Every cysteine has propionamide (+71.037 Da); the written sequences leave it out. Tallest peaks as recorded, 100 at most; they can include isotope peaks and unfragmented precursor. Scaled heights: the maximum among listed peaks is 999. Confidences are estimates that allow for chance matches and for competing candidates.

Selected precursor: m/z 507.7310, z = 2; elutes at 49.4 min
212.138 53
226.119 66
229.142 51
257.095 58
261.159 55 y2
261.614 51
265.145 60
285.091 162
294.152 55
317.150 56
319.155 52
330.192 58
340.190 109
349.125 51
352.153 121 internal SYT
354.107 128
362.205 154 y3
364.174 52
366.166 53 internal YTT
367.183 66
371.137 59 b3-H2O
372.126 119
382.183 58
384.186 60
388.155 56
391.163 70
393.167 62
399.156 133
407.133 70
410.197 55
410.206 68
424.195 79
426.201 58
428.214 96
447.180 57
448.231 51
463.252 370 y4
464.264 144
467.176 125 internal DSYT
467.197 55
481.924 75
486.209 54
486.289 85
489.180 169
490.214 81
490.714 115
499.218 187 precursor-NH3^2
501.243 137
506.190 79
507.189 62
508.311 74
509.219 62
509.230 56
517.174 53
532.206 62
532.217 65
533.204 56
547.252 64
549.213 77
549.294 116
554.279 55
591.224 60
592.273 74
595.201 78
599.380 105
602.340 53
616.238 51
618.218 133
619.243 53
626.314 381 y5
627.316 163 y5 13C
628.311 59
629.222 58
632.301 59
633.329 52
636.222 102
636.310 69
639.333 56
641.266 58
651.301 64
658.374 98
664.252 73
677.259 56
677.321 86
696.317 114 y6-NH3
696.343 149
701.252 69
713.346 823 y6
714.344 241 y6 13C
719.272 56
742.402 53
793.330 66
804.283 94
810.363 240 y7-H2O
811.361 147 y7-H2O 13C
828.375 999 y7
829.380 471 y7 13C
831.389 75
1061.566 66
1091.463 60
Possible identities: {"WDSYTTNK": "confident"}
Formula: C45H63N11O16
Monoisotopic mass: 1013.4454 Da
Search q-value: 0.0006
Precursor neutral mass: 1013.447 Da

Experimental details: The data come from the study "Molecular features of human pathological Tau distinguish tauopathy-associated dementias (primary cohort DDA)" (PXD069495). The sample is from Homo sapiens. Proteins were subjected to digestion with trypsin. The instrument in this experiment was timsTOF Pro.